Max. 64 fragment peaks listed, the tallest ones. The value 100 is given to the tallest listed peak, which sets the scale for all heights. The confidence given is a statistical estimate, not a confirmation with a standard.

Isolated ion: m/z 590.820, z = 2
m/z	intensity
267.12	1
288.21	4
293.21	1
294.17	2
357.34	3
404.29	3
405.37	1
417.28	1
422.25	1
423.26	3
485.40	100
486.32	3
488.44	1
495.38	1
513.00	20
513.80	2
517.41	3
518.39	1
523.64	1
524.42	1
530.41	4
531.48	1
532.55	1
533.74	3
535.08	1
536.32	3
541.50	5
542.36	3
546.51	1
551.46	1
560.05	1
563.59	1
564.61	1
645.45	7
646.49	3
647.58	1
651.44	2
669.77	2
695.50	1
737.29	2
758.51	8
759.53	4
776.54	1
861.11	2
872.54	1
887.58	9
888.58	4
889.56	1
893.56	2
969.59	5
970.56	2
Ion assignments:
| m/z | ion |
|---|---|
| 288.21 | y2 +IR |
| 530.41 | y4 +IE |
| 645.45 | y5 +D |
| 758.51 | y6 +I |
| 887.58 | y7 +E |
| 513.00 | y8++ +H |
| 541.50 | y9++ +G |
| 294.17 | b3 +VGH |
| 423.26 | b4 +E |
| 536.32 | b5 +I |
| 531.48 | y4 isotope |
| 646.49 | y5 isotope |
| 759.53 | y6 isotope |
| 888.58 | y7 isotope |
Ranked matches:
1) VGHEIDIEIR, secure
Modified residues: none | Molecular formula: C51H85N15O17 | Intensity explained: 32% | Cleavages seen: 7 of 9 | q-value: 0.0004 | From protein: ATP-dependent zinc metalloprotease FtsH (ftsH, Q601M7) | Neutral mass: 1179.625 Da

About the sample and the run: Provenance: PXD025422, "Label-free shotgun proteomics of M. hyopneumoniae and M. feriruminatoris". Species in the dataset: Mesomycoplasma hyopneumoniae 232 and Mycoplasma feriruminatoris. Whole-proteome label-free shotgun comparison of a slow-growing mycoplasma (M. hyopneumoniae) and a fast-growing one (M. feriruminatoris) to study proteome features linked to growth rate. Cells of each species were grown in their own medium, lysed with urea or SDS buffer, with two biological replicates per condition and species. Recorded for this sample: strain: 232; material: cells; medium: Hayflick medium without glucose with 0.5% sodium pyruvate; time: 48 h growth. Proteins were subjected to digestion with trypsin. Which instrument and fragmentation? LTQ Orbitrap Velos and CID. The fragment scans are low resolution (about ±0.5 m/z).